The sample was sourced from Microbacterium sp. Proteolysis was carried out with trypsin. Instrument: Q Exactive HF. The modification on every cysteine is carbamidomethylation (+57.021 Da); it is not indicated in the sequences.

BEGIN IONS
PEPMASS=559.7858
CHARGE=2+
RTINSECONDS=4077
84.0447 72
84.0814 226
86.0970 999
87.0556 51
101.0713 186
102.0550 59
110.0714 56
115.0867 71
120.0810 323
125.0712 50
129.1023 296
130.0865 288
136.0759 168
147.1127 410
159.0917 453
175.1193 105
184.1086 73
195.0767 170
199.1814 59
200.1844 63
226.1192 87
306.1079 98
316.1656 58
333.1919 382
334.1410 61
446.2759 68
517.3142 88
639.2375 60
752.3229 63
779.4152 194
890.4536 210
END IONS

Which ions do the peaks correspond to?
[(147.1127, "y1 +K"), (333.1919, "y2 +W"), (446.2759, "y3 +L"), (517.3142, "y4 +A"), (779.4152, "y6 +DF"), (129.1023, "y1-18"), (130.0865, "y1-17"), (316.1656, "y2-17"), (195.0767, "b2-17"), (87.0556, "a1"), (184.1086, "a2"), (226.1192, "internal PQ"), (334.1410, "internal DFA"), (84.0447, "immonium Q-17"), (84.0814, "immonium K-17"), (86.0970, "immonium L/I"), (101.0713, "immonium Q"), (120.0810, "immonium F"), (159.0917, "immonium W")]

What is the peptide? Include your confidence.
NPQDFALWK
Probability: 99%
Other contenders: none found

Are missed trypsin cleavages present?
None were missed.